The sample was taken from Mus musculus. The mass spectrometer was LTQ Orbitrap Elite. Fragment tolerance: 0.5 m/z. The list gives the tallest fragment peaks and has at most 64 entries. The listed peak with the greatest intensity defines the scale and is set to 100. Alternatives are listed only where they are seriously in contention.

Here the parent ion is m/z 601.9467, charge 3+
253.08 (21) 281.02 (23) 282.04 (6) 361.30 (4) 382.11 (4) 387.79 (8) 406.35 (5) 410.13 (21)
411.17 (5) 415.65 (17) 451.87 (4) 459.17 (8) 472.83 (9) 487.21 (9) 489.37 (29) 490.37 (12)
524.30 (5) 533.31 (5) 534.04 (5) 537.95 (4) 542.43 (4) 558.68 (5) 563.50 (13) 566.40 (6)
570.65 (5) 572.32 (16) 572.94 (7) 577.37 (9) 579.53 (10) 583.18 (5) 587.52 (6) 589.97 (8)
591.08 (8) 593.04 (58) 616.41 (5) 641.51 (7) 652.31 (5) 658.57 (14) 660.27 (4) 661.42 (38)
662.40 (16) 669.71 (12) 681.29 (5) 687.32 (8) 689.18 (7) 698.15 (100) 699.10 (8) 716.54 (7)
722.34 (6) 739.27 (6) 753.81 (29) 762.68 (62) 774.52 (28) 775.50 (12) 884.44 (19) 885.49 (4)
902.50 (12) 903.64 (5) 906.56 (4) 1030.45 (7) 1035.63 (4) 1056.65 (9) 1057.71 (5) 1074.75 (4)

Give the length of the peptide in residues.
It contains 15 residues.

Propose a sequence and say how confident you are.
(-17.03)-C(+57.02)HEGGQSYKIGDKWR - 99%

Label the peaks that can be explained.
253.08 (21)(a2) 281.02 (23)(b2) 282.04 (6)(n/a) 361.30 (4)(y2) 382.11 (4)(n/a) 387.79 (8)(y6++) 406.35 (5)(n/a) 410.13 (21)(b3)
411.17 (5)(b3 13C) 415.65 (17)(n/a) 451.87 (4)(n/a) 459.17 (8)(n/a) 472.83 (9)(n/a) 487.21 (9)(n/a) 489.37 (29)(y3) 490.37 (12)(y3 13C)
524.30 (5)(b5) 533.31 (5)(y8++) 534.04 (5)(n/a) 537.95 (4)(n/a) 542.43 (4)(n/a) 558.68 (5)(n/a) 563.50 (13)(b10-H2O++) 566.40 (6)(n/a)
570.65 (5)(n/a) 572.32 (16)(b10++) 572.94 (7)(n/a) 577.37 (9)(n/a) 579.53 (10)(n/a) 583.18 (5)(n/a) 587.52 (6)(n/a) 589.97 (8)(n/a)
591.08 (8)(n/a) 593.04 (58)(n/a) 616.41 (5)(n/a) 641.51 (7)(n/a) 652.31 (5)(b6) 658.57 (14)(b12++) 660.27 (4)(n/a) 661.42 (38)(y5)
662.40 (16)(y5 13C) 669.71 (12)(y11++) 681.29 (5)(n/a) 687.32 (8)(n/a) 689.18 (7)(n/a) 698.15 (100)(y12++) 699.10 (8)(n/a) 716.54 (7)(n/a)
722.34 (6)(n/a) 739.27 (6)(b7) 753.81 (29)(n/a) 762.68 (62)(y13++) 774.52 (28)(y6) 775.50 (12)(y6 13C) 884.44 (19)(b8-H2O or y7-H2O) 885.49 (4)(n/a)
902.50 (12)(y7 or b8) 903.64 (5)(n/a) 906.56 (4)(n/a) 1030.45 (7)(b9) 1035.63 (4)(n/a) 1056.65 (9)(n/a) 1057.71 (5)(n/a) 1074.75 (4)(n/a)

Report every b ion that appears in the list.
b2, b3, b5, b6, b7, b9, b10 and b12.